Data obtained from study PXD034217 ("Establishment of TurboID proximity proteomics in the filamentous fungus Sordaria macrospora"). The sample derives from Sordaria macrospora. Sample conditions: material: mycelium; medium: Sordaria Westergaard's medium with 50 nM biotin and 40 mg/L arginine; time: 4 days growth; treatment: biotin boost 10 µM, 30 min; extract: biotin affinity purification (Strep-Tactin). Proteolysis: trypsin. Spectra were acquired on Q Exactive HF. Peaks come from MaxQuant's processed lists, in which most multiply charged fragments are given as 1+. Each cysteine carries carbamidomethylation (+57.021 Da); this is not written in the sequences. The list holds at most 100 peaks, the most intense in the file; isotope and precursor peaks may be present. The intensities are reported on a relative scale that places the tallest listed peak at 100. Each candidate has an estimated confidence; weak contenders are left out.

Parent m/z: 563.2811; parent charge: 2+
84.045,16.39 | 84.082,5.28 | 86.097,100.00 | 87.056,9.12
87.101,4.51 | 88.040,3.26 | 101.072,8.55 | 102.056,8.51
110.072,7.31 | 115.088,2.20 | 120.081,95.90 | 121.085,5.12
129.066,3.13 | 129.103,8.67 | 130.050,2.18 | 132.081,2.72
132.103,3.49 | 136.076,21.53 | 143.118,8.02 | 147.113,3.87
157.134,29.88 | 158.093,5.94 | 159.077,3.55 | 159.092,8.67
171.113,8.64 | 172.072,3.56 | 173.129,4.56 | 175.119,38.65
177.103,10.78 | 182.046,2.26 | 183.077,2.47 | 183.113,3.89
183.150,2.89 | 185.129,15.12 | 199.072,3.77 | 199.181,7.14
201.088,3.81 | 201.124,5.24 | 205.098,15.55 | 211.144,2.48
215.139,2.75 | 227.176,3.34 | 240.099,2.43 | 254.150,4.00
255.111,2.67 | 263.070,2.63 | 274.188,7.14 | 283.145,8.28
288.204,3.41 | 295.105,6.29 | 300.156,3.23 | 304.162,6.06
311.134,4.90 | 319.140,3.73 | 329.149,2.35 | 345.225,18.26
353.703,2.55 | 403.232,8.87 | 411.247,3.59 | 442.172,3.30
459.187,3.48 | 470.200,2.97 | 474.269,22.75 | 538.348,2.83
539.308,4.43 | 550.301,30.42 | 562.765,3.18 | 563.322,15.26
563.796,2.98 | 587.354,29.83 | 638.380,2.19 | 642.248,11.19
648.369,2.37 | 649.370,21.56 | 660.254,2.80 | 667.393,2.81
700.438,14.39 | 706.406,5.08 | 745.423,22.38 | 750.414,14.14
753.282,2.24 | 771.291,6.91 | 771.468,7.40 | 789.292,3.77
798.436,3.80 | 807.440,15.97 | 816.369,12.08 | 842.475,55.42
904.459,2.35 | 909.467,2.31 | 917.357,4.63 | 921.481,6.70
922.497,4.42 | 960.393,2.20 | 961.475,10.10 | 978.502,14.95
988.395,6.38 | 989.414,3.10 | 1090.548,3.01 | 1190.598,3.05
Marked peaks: [(175.119, "y1 +R"), (304.162, "y2 +E"), (403.232, "y3 +V"), (550.301, "y4 +F"), (649.370, "y5 +V"), (750.414, "y6 +T"), (807.440, "y7 +G"), (921.481, "y8 +N"), (978.502, "y9 +G"), (205.098, "b2 +FG"), (319.140, "b3 +N"), (158.093, "y1-NH3"), (904.459, "y8-NH3"), (961.475, "y9-NH3"), (177.103, "a2"), (84.045, "E-H2O immonium"), (87.056, "N immonium"), (102.056, "E immonium"), (120.081, "F immonium"), (121.085, "F immonium M+1")]
Peptide: FGNGTVFVER, probable, 90%
Molecular formula: C51H76N14O15
Precursor error: -12.3 ppm
Explained intensity: 35%
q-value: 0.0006
Precursor neutral mass: 1124.548 Da
Order not fixed by the main ion series: none